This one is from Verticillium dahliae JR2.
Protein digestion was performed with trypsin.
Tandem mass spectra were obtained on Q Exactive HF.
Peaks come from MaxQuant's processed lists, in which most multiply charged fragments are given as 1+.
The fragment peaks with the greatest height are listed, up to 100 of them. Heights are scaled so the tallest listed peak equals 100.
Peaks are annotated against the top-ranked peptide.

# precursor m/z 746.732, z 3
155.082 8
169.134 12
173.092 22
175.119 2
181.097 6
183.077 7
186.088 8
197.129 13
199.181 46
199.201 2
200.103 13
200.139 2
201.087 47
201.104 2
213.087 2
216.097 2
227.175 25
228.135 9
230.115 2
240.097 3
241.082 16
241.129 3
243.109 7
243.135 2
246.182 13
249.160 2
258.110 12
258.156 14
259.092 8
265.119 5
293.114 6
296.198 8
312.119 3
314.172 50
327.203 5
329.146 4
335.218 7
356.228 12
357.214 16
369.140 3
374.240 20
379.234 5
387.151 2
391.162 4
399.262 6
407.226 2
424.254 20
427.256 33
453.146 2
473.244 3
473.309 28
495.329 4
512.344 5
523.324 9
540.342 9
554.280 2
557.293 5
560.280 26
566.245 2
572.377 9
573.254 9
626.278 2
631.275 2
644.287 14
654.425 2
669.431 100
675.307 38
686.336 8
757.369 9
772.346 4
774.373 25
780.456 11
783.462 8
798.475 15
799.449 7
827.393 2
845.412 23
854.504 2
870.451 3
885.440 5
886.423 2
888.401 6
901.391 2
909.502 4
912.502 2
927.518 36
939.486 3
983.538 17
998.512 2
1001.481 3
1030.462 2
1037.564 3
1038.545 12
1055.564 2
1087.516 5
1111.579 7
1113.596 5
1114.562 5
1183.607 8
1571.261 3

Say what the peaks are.
y2 +VK = 246.182, y3 +Q = 374.240, y4 +V = 473.309, y5 +V = 572.377, y6 +P = 669.431, y6^2 = 335.218, y7 +E = 798.475, y8 +E = 927.518, b2 +AE = 201.087, b3 +I = 314.172, b4 +L = 427.256, b5 +I = 540.342, b7 +KD = 783.462, b8 +A = 854.504, b9 +E = 983.538, y3-H2O = 356.228, y3-NH3 = 357.214, y7-H2O = 780.456, y8-H2O = 909.502, y9-H2O = 1037.564, y9-NH3 = 1038.545, b2-H2O = 183.077, a2 = 173.092, a4 = 399.262, a5 = 512.344, internal PV-CO = 169.134, internal PV = 197.129, internal IL-CO = 199.181, internal AQ = 200.103, internal VQ-CO = 200.139, internal IL = 227.175, internal VQ = 228.135, internal QE-CO = 230.115, internal QE-H2O = 240.097, internal EE-H2O = 241.082, internal EI = 243.135, internal QE = 258.110, internal EE = 259.092, internal PVV = 296.198, internal VVQ = 327.203, internal EAQ = 329.146, internal QEE-H2O = 369.140, internal QEE = 387.151, internal PVVQ = 424.254, internal PVVQV = 523.324

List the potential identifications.
AEILIKDAEEAQEEPVVQVK
Confidence in the match: 0.99

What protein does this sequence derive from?
Uncharacterized protein (BJF96_g4774, A0A2J8C4G8), residues 385 to 404.

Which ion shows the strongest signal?
The m/z 669.431 peak is y6, meaning the last 6 residues (PVVQVK), charge 1+.

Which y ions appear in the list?
y2, y3, y4, y5, y6, y7 and y8.

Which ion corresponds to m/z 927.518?
The peak at m/z 927.518 comes from y8, that is, the last 8 residues (EEPVVQVK), charge 1+.